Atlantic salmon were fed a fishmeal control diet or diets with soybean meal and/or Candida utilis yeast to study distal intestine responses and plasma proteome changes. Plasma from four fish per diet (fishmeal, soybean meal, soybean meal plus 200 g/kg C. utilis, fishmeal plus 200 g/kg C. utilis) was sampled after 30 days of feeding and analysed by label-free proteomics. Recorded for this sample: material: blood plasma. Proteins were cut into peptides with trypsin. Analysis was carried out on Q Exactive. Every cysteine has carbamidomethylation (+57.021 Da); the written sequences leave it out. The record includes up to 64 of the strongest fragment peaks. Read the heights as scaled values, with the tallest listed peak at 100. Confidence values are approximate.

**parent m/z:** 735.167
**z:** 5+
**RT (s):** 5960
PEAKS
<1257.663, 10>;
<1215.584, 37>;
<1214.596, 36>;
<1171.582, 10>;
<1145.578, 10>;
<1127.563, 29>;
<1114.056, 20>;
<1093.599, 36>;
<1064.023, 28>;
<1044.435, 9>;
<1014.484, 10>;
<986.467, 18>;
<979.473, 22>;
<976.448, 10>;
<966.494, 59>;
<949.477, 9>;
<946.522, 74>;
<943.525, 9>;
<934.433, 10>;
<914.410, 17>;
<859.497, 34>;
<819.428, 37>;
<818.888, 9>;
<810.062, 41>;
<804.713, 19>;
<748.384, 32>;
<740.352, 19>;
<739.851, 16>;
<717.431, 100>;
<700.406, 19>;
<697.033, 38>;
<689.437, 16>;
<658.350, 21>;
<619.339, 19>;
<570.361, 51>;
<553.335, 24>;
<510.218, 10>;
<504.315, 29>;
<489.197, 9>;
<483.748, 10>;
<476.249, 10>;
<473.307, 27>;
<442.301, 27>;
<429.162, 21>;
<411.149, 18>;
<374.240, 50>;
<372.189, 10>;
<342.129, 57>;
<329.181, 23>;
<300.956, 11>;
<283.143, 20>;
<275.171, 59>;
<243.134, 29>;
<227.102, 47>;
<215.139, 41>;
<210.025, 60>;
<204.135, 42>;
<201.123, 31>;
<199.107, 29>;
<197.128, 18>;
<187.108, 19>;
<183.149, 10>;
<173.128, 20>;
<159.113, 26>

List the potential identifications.
#1 KITVQFPEDSVSDVTQNHFDKYFSGSELVVAGK: confident

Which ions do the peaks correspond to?
173.128 (internal TV-CO), 187.108 (y2-NH3), 197.128 (internal IT-H2O), 199.107 (internal PE-CO), 201.123 (internal TV), 204.135 (y2), 215.139 (internal IT), 227.102 (internal PE), 243.134 (internal EL), 275.171 (y3), 329.181 (internal TVQ), 342.129 (internal PED), 374.240 (y4), 429.162 (internal PEDS), 442.301 (b4), 473.307 (y5), 476.249 (internal TVQF), 489.197 (internal FPED), 553.335 (b5-NH3), 570.361 (b5), 689.437 (a6), 700.406 (b6-NH3), 717.431 (b6), 810.062 (y22+++), 859.497 (y9), 943.525 (b8), 946.522 (y10), 949.477 (y17++), 986.467 (b26+++), 1064.023 (y19++), 1093.599 (y11), 1127.563 (b10-H2O), 1145.578 (b10), 1214.596 (y22++)

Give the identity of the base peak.
Ion b6 is the peak at m/z 717.431: the first 6 residues (KITVQF), charge 1+.

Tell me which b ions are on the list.
b4, b5, b6, b8, b10 and b26.

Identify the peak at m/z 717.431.
The identity of the m/z 717.431 peak is b6: the first 6 residues (KITVQF), charge 1+.